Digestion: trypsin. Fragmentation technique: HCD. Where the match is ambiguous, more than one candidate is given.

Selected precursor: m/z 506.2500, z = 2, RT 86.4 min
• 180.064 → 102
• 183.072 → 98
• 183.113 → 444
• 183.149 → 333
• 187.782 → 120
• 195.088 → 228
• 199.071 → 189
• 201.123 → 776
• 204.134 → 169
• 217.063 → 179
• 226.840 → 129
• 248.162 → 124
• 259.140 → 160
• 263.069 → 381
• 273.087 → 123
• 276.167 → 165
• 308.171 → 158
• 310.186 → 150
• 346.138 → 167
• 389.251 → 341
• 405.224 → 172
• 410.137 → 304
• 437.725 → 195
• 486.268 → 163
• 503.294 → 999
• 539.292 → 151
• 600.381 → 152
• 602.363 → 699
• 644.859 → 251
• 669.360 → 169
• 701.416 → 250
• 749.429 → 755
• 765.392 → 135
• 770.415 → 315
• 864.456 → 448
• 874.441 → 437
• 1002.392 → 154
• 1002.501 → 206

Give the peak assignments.
b2-CH4SO at 199.071 | y2-NH3 at 259.140 | b2 at 263.069 | y2 at 276.167 | b3-CH4SO at 346.138 | y3 at 389.251 | b3 at 410.137 | y4-NH3 at 486.268 | y4 at 503.294 | y5 at 602.363 | y6 at 749.429 | y7 at 864.456

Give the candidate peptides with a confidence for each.
1. M(ox)DFVNITR: 0.99

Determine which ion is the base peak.
The peak at m/z 503.294 comes from y4, that is, the last 4 residues (NITR), charge 1+.

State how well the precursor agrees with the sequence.
Using the theoretical m/z of 506.2500, one obtains an error of -0.1 ppm.

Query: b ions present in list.
b2 and b3.